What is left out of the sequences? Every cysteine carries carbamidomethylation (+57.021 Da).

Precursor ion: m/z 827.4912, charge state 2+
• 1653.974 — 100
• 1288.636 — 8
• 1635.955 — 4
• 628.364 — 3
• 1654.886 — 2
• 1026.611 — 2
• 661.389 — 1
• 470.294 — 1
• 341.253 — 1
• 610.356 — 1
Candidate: KLVEGTPAVILEAVSK
How sure: probable, 90%
Mods: none | Chemical formula: C75H132N18O23 | Monoisotopic mass: 1652.9713 Da | Matched intensity: 89% | Backbone bonds with an ion: 4 of 15 | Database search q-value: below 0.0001 | Order not shown by the fragments: K1-V3, G5-T6, P7-A13, V14-K16
Marked peaks:
ion	m/z
p	1653.97
b6	628.36
y10	1026.61
b13++	661.39
b4	470.29
b3	341.25
b6-H2O	610.36

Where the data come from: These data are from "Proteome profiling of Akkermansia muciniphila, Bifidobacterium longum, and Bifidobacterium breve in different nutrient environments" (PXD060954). Sample species: Akkermansia muciniphila ATCC BAA-835. Experimental condition: strain: ATCC BAA-835; treatment: monoculture; medium: BHI base medium; material: cell pellet; time: 24 h. For digestion, trypsin was used. Spectra were acquired on timsTOF Pro.